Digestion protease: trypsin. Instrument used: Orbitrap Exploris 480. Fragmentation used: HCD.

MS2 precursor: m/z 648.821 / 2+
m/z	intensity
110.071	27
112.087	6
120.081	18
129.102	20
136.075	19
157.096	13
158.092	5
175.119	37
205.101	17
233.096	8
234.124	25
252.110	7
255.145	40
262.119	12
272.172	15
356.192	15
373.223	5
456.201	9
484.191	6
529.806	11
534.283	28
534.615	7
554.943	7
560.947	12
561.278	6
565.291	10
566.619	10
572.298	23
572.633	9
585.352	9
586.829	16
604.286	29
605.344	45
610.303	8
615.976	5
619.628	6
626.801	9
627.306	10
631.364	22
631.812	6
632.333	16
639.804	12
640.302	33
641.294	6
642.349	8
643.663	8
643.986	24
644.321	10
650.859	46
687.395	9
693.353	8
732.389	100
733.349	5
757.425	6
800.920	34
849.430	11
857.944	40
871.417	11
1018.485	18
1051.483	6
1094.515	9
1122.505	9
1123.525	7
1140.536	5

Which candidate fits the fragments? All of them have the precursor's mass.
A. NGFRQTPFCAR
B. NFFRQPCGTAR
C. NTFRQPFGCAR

Result: B, NFFRQPCGTAR.

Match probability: 99%
Assigned peaks: y1 175.119, p-NH3^2 640.302, y6 604.286, a2 234.124, y9-NH3 1018.485, imm F 120.081, b2 262.119, p-H2O^2 639.804, y8-NH3 871.417, b4 565.291, a10 1094.515, b10 1122.505, b5 693.353, imm R-NH3 112.087, b9 1051.483, y1-NH3 158.092